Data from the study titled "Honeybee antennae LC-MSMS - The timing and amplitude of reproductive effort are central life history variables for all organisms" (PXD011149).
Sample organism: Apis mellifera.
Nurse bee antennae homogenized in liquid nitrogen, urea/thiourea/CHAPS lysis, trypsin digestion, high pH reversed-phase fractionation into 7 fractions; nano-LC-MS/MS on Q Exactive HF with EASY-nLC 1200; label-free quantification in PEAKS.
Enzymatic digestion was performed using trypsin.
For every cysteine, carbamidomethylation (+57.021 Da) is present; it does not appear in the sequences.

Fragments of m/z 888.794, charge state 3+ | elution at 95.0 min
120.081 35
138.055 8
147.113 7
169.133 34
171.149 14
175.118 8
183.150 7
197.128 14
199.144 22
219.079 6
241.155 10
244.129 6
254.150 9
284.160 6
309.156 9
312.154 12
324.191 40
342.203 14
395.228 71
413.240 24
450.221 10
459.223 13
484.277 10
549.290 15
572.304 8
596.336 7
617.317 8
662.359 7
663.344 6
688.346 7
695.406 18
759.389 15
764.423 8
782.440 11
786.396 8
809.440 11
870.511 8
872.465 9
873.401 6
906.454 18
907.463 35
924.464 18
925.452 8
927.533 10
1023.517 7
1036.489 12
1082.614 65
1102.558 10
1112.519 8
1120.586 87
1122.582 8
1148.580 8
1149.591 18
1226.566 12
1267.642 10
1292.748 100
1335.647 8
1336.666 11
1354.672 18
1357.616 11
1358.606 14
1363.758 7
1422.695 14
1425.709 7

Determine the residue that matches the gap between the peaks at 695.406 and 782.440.
The observed gap, 87.034, agrees with the residue mass of serine (S), 87.032.

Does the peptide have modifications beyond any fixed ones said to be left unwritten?
None to report.

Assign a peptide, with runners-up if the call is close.
VVVSGPGVSPVCTASFPVDFIVDTSK
Confidence in the match: 0.99

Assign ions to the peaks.
y1 = 147.113, y4 = 450.221, y5 = 549.290, y6 = 662.359, y7 = 809.440, y8 = 924.464, y9 = 1023.517, y10 = 1120.586, y11 = 1267.642, y12 = 1354.672, y13 = 1425.709, b2 = 199.144, b7 = 596.336, b8 = 695.406, b9 = 782.440, y8-H2O = 906.454, y10-H2O = 1102.558, y12-H2O = 1336.666, b9-H2O = 764.423, a2 = 171.149, internal VSG = 244.129, internal PGV = 254.150, internal VSP = 284.160, internal PVD = 312.154, internal FPVD = 459.223, internal PVDFI = 572.304, imm. F = 120.081

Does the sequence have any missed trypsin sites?
There are none.

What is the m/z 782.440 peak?
m/z 782.440 is labelled b9, which refers to the first 9 residues (VVVSGPGVS), charge 1+.